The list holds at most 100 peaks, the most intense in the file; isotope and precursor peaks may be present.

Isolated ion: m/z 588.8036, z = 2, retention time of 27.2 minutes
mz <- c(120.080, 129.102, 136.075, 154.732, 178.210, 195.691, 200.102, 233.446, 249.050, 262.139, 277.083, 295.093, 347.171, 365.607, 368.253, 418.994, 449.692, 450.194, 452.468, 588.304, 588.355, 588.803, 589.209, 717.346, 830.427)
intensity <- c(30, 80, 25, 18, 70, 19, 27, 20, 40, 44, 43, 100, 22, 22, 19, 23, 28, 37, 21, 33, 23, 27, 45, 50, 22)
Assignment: AQFLTASEPGR (prob. 0.90)
PTMs: none; Error: -0.7 ppm; Share of listed intensity explained: 20%; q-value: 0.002; Precursor neutral mass: 1175.593 Da
Peak labels: 120.080 [immonium F]; 200.102 [b2]; 347.171 [b3]; 588.803 [precursor 2+]; 717.346 [y7]; 830.427 [y8]

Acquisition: Material from Mycolicibacterium smegmatis was analysed. Experimental condition: material: cells; genotype: wild type (untagged); time: stationary phase (24 h); medium: Middlebrook 7H9 with 0.2% glycerol and 0.05% Tween 80; extract: anti-FLAG immunoprecipitation eluate. Protease used: trypsin. Fragmentation by HCD; spectra measured on Orbitrap Fusion Lumos.